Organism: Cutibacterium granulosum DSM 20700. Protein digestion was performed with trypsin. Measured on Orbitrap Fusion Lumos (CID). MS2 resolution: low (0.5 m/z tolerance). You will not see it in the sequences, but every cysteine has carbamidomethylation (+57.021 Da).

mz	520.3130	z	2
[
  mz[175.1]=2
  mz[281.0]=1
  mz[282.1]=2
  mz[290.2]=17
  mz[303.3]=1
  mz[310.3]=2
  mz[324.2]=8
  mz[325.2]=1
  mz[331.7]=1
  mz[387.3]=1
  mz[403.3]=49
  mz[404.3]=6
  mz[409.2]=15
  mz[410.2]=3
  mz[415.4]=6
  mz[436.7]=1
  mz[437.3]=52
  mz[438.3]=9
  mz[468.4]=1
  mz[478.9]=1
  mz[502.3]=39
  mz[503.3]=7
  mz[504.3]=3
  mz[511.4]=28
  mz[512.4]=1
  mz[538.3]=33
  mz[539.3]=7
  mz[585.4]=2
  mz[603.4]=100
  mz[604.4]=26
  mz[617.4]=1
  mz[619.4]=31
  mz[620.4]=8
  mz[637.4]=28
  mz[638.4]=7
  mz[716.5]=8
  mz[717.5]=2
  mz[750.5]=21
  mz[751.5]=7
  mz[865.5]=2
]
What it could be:
- (pyro)-QVLLTVLDR, 99%
Mods: cyclisation to pyroglutamate on the N-terminus
Backbone bonds with an ion: 7 of 8
Protein match: Protein translocase subunit SecA (secA, U1GM93)
Observed mass: 1038.611 Da
Order not shown by the fragments: Q1-V2
Peaks accounted for: 175.1 is y1+, 290.2 is y2+, 403.3 is y3+, 502.3 is y4+, 603.4 is y5+, 716.5 is y6+, 415.4 is y7++, 324.2 is b3+, 437.3 is b4+, 538.3 is b5+, 637.4 is b6+, 750.5 is b7+, 865.5 is b8+, 619.4 is b6-H2O+, 409.2 is a4+, 511.4 is precursor-H2O++, 404.3 is y3+ 13C, 438.3 is b4+ 13C, 503.3 is y4+ 13C, 539.3 is b5+ 13C, 604.4 is y5+ 13C, 638.4 is b6+ 13C, 717.5 is y6+ 13C, 751.5 is b7+ 13C